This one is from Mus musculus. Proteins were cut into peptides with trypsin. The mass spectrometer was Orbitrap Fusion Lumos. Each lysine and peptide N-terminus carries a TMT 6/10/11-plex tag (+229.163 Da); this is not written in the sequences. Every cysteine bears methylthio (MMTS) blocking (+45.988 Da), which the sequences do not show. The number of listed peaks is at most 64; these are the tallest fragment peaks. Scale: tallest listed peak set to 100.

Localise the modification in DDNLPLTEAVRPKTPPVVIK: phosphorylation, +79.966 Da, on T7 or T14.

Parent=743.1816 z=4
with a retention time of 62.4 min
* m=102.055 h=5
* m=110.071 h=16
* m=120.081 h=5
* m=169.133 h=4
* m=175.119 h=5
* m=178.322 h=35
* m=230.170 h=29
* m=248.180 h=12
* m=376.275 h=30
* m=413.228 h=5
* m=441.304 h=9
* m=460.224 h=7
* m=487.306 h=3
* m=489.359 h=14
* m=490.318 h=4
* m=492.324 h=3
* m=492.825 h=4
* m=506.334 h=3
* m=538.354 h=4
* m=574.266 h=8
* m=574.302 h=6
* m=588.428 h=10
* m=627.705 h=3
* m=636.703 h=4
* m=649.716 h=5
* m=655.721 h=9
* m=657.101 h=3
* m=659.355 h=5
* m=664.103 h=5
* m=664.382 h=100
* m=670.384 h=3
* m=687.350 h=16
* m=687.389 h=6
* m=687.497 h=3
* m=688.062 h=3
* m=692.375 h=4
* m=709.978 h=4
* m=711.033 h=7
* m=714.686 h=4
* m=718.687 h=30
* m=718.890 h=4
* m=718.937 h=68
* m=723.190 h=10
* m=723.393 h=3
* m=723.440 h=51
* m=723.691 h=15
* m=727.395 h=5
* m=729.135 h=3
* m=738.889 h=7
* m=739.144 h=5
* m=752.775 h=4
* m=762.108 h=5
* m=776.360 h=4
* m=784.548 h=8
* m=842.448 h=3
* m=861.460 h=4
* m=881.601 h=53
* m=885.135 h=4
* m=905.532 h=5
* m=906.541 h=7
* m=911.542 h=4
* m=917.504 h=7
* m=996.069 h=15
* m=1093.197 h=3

site: T14 | peptide: DDNLPLTEAVRPKT[Phospho]PPVVIK. There is a fit between b13^3 at 636.703 and b11^2 at 727.395 and T14, and none between b13^3 at 636.703 and b11^2 at 727.395 and T7.

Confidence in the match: confident, 98%
What each peak is:
376.275	y1
489.359	y2
588.428	y3
687.497	y4
784.548	y5
881.601	y6
441.304	y6^2
460.224	b2
574.266	b3
687.350	b4
727.395	b11^2
636.703	b13^3
709.978	y9-98^2
1093.197	y16-98^2
996.069	b14-98^2
659.355	a4
718.687	precursor-98^4
506.334	int. PPVVI
102.055	immonium E
230.170	cleaved tag
718.937	precursor-98^4 M+1